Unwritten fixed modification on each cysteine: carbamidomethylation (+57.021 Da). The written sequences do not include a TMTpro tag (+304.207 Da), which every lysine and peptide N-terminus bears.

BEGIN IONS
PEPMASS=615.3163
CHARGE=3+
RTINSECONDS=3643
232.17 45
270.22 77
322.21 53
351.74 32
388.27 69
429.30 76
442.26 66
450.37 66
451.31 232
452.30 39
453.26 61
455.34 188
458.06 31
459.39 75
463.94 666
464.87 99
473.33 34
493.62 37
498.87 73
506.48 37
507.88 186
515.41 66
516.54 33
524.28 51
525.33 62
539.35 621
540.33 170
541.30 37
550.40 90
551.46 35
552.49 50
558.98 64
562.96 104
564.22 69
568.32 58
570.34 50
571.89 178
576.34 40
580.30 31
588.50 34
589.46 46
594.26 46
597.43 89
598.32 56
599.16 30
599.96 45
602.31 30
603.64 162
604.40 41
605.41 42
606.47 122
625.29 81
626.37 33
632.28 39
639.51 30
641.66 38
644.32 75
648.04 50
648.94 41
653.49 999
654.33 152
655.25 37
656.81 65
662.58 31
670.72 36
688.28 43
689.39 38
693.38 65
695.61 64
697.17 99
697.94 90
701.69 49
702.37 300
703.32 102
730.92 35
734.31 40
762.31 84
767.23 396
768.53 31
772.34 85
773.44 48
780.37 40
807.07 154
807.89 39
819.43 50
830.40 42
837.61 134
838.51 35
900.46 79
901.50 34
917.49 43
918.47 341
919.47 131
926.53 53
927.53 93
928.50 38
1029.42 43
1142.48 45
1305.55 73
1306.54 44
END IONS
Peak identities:
y2: 232.17
y4: 442.26
y5: 539.35
y6: 702.37
y6(2+): 351.74
y7: 830.40
y8: 917.49
y8(2+): 459.39
y10(2+): 576.34
b2: 564.22
b3: 693.38
b4: 780.37
b5: 927.53
b6(2+): 507.88
b7: 1142.48
b7(2+): 571.89
b8: 1305.55
b8(2+): 653.49
b11(2+): 807.07
b4-H2O: 762.31
b7-H2O(2+): 562.96
y5 13C: 540.33
y6 13C: 703.32
b5 13C: 928.50
b8 13C: 1306.54
Matches:
- CVESFSQYPPLGR (99%)
Precursor mass error: +0.6 ppm
Source protein: Elongation factor 1-alpha 2 (EEF1A2, Q05639)
Position in protein: 411-423
Species: Homo sapiens
Observed mass: 1842.927 Da

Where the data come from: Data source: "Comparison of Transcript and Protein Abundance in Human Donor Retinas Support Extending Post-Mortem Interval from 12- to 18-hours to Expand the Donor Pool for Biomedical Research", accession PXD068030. The biological source of the sample is Homo sapiens. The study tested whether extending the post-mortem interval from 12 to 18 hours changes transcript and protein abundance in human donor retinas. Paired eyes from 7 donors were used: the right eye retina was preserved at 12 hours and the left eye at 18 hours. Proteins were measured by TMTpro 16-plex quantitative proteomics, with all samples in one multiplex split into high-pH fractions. The sample: material: retina (macular punch inferior to fovea); mixed in multiplex: post-mortem interval 12 h and 18 h, 7 donors; fraction: high pH fraction 25% acetonitrile. The protease used was trypsin. Fragment spectra were generated by CID and measured on Orbitrap Eclipse. Fragment m/z values are accurate only to about 0.5.